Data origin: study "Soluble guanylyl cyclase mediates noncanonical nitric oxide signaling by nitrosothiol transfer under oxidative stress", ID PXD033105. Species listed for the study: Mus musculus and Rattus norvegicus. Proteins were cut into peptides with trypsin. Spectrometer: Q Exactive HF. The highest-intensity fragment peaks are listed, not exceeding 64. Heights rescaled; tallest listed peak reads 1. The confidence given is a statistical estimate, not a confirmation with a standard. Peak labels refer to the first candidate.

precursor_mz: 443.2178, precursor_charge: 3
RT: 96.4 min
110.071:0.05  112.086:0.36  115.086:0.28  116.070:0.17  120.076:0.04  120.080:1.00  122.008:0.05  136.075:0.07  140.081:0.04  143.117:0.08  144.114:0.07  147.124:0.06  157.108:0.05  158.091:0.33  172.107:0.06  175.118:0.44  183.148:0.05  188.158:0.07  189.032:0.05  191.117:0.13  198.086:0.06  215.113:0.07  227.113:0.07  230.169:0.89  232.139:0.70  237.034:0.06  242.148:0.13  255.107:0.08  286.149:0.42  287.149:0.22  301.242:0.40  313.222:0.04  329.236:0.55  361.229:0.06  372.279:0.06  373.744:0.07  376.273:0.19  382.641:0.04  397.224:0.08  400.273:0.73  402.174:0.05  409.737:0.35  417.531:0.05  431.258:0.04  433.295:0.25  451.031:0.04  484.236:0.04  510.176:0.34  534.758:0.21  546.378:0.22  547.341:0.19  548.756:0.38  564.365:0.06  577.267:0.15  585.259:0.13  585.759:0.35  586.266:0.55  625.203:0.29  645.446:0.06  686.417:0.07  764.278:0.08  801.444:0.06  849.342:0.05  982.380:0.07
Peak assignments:
- y1 +R, 175.118
- y2 +G, 232.139
- y4 +C[Methylthio]E, 510.176
- y5 +D, 625.203
- b1 +[TMT6plex]-V, 329.236
- b2 +A, 400.273
- b3 +F, 547.341
- b5^2 +RD, 409.737
- b6^2 +C[Methylthio], 484.236
- b7^2 +E, 548.756
- b8^2 +G, 577.267
- y1-H2O, 157.108
- y1-NH3, 158.091
- y2-NH3, 215.113
- y6-NH3, 764.278
- y6-NH3^2, 382.641
- y8-NH3, 982.380
- b4-NH3, 686.417
- b5-NH3, 801.444
- a1, 301.242
- a2, 372.279
- Imm-R-NH3, 112.086
- Imm-F, 120.080
- whole tag, 230.169
Peptide: [TMT6plex]-VAFRDC[Methylthio]EGR
Estimated probability: 99%
Also possible: none
Theoretical neutral mass: 1326.6376 Da; Mass error: -4.5 ppm; Intensity explained: 61%; Measured neutral mass: 1326.632 Da